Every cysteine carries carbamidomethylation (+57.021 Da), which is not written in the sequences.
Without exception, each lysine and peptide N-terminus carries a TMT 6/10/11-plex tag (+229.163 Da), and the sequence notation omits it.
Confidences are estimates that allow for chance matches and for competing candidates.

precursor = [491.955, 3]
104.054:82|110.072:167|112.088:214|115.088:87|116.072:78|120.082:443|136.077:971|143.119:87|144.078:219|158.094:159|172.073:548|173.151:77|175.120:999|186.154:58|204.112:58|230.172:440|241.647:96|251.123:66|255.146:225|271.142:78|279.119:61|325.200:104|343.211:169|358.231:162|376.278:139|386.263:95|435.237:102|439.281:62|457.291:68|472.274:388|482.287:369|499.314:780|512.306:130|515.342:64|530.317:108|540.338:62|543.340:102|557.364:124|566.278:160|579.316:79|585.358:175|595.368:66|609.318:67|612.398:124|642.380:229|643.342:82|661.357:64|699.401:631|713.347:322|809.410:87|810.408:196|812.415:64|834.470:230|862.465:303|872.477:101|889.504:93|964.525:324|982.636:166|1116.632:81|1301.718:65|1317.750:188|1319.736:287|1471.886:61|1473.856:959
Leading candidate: QNLGGYLPARR
Confidence in the match: near certain, 99%
Next best: none close
Modifications: only the fixed ones
Calculated mass: 1472.8415 Da
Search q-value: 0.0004
From protein: Pyruvate dehydrogenase E1 component (pdhA, Q59097)
Species: Cupriavidus necator
Measured neutral mass: 1472.843 Da
Residues the ladder does not order: P8-R10
Annotation: y1 (175.12); imm Y (136.08); parent (1473.86); y4 (499.31); b5 (699.40); cleaved tag (230.17); b2 (472.27); y4-NH3 (482.29); b6 (862.47); a6 (834.47); b4 (642.38); imm R-NH3 (112.09); b3 (585.36); b1 (358.23); y1-NH3 (158.09); y5 (612.40); a3 (557.36); internal PAR (325.20); y8-NH3 (872.48); y4-NH3²⁺ (241.65); y8 (889.50); y10 (1116.63); y5-NH3 (595.37)

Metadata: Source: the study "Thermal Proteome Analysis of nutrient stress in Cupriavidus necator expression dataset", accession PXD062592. The analysed material came from Cupriavidus necator H16. Sample details: strain: H16; material: cells. Cleaved with trypsin. These spectra were measured on Q Exactive. Note that fragments of known charge are reported as if singly charged.